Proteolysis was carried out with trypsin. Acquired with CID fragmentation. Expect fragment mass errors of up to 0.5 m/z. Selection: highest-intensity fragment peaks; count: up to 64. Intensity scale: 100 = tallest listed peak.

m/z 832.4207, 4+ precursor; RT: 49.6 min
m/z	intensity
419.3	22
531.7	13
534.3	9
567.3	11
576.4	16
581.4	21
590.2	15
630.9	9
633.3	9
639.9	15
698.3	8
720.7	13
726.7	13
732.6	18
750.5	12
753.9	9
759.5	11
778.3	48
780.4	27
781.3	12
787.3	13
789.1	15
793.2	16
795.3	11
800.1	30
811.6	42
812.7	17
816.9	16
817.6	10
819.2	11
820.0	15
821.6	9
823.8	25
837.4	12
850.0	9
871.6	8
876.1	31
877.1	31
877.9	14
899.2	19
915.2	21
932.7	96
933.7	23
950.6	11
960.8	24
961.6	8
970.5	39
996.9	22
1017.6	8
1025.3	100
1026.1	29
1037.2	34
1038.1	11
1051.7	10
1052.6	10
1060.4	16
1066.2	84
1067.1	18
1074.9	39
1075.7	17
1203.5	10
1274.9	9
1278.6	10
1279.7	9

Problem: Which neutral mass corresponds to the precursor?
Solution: With 1.00728 as the proton mass, (m/z − 1.00728) × 4 = 3325.654 Da.

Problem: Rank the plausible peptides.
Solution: MSGGDHLHSGTVVGKLEGEREVTLGFVDLMR
Probability correct: 0.99

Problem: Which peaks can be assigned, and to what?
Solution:
m/z 419.3: y(3)
m/z 534.3: y(4)
m/z 633.3: y(5)
m/z 639.9: b(13) 2+
m/z 698.3: b(7)
m/z 732.6: b(15) 2+
m/z 780.4: y(6)
m/z 781.3: y(6) isotope
m/z 789.1: b(16) 2+
m/z 811.6: y(14) 2+
m/z 837.4: y(7)
m/z 876.1: y(15) 2+
m/z 877.1: y(24) 3+
m/z 932.7: y(16) 2+
m/z 950.6: y(8)
m/z 960.8: y(26) 3+
m/z 970.5: b(28) 3+
m/z 996.9: y(17) 2+
m/z 1025.3: y(18) 2+
m/z 1037.2: y(29) 3+
m/z 1051.7: y(9) or b(30) 3+
m/z 1066.2: y(30) 3+
m/z 1074.9: y(19) 2+
m/z 1203.5: y(22) 2+
m/z 1278.6: b(13)